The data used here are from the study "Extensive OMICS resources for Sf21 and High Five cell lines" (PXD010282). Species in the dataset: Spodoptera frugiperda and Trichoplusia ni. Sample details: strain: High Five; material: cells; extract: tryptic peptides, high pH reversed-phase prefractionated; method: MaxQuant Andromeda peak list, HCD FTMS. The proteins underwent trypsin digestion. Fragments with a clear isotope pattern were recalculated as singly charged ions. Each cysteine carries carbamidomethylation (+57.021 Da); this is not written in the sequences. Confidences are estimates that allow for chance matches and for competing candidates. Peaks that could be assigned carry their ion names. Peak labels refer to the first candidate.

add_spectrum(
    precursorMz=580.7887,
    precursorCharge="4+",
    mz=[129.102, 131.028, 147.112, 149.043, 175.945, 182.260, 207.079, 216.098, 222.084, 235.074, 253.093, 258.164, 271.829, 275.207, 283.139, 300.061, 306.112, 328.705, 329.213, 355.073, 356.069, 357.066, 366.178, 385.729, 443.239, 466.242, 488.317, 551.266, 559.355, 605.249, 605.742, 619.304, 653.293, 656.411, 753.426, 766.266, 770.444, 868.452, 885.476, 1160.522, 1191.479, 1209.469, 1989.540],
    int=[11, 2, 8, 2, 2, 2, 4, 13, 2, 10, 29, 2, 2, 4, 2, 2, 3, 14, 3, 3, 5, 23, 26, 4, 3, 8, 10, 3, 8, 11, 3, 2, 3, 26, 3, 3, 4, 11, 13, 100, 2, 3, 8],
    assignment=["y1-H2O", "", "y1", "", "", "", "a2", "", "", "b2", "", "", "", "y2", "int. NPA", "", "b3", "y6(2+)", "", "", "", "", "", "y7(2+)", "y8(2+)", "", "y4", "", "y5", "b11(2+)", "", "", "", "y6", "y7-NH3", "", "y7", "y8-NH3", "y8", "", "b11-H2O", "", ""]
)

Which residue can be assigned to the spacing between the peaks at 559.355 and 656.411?
The gap equals 97.056 and corresponds to proline (P), which has a residue mass of 97.053.

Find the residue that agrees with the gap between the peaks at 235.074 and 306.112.
Observed 71.038, residue mass 71.037, matched to alanine (A).

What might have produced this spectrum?
  M(ox)SASEEDSKIDLLDNPANVKK | confident, 99%

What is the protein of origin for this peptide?
Tyrosine--tRNA ligase (LOC126913064, A0A2H1V1Y3, Spodoptera frugiperda), residues 220 to 240; number of other genes with the same peptide: 1.

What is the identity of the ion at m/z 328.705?
Peak m/z 328.705 -> y6(2+): the last 6 residues (PANVKK), charge 2+.

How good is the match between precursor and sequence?
A theoretical m/z of 580.7889 puts the error at -0.3 ppm.